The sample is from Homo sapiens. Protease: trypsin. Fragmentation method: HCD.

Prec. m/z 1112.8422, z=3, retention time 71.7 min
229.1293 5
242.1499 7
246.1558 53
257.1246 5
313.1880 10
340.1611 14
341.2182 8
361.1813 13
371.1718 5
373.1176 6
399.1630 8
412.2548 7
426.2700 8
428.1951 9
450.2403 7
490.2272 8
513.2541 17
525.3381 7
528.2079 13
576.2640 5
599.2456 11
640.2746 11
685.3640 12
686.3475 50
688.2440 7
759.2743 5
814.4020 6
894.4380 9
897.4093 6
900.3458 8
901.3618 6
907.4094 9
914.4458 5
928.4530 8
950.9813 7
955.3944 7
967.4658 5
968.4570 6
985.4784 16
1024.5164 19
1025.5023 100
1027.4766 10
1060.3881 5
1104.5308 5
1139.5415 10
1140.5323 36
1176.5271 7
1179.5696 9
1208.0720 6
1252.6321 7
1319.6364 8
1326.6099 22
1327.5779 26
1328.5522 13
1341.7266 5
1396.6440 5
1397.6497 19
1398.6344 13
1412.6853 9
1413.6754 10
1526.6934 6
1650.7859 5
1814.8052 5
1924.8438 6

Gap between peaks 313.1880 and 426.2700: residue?
The gap comes to 113.0820. The residue that fits is leucine or isoleucine (L/I), residue mass 113.0841.

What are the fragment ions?
y(2) +AR at 246.1558, y(3) +N(deam) at 361.1813, y(4) +E at 490.2272, y(6) +PV at 686.3475, y(7) +Q at 814.4020, y(8) +N at 928.4530, y(9) +P at 1025.5023, y(9)++ at 513.2541, y(10) +D at 1140.5323, y(11) +W at 1326.6099, y(12) +A at 1397.6497, y(13) +E at 1526.6934, y(16) +PDW at 1924.8438, y(20)++ at 1176.5271, b(3) +ALG at 242.1499, b(4) +A at 313.1880, b(5) +L at 426.2700, b(6) +V at 525.3381, b(9) +DNC(cam) at 914.4458, b(10) +A at 985.4784, b(12) +PG at 1139.5415, b(13) +L at 1252.6321, b(14) +C(cam) at 1412.6853, y(2)-NH3 at 229.1293, b(9)-NH3 at 897.4093, b(10)-H2O at 967.4658, b(10)-NH3 at 968.4570, PNQ internal at 340.1611, GALV internal at 341.2182, C(cam)PD internal at 373.1176, PGLC(cam) internal at 428.1951, PDWE internal at 528.2079, PDWEA internal at 599.2456, PGLC(cam)PD internal at 640.2746

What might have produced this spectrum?
ALGALVDNC(cam)APGLC(cam)PDWEAWDPNQPVEN(deam)AR
Posterior probability: 99%

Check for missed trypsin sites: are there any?
None present.